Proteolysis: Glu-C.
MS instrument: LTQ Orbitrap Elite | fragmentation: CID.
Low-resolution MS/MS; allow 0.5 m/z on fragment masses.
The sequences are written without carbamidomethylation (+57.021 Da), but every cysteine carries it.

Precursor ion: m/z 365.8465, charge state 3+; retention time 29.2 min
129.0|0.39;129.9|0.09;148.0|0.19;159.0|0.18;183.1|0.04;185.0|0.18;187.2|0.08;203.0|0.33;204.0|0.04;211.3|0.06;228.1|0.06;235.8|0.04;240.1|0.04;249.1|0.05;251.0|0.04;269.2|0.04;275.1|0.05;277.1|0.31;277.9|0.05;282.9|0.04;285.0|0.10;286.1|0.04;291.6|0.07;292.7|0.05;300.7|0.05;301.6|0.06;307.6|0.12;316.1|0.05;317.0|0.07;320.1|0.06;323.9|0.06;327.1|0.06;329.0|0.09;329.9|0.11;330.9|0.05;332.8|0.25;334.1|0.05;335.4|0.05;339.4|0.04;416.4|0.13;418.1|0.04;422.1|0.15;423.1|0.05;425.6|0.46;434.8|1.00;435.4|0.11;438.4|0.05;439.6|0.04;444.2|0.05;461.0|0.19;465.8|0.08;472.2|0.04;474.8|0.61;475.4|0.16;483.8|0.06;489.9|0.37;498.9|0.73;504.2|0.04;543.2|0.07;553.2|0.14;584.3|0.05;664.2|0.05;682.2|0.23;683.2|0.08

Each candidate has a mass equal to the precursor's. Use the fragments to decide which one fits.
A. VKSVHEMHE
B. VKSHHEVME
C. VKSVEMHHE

C
Matches among the b and y ions: 8 for A, 5 for B and 12 for C.

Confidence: firm, 99%
Labelled peaks: y1 148.0; b2 228.1; y4++ 277.1; y2 285.0; y5-H2O++ or y8+++ 332.8; y3 422.1; y3 M+1 423.1; y7++ 434.8; b8-H2O++ 465.8; b8++ 474.8; y8++ 498.9; b5 543.2; y4 553.2; y5 682.2; y5 M+1 683.2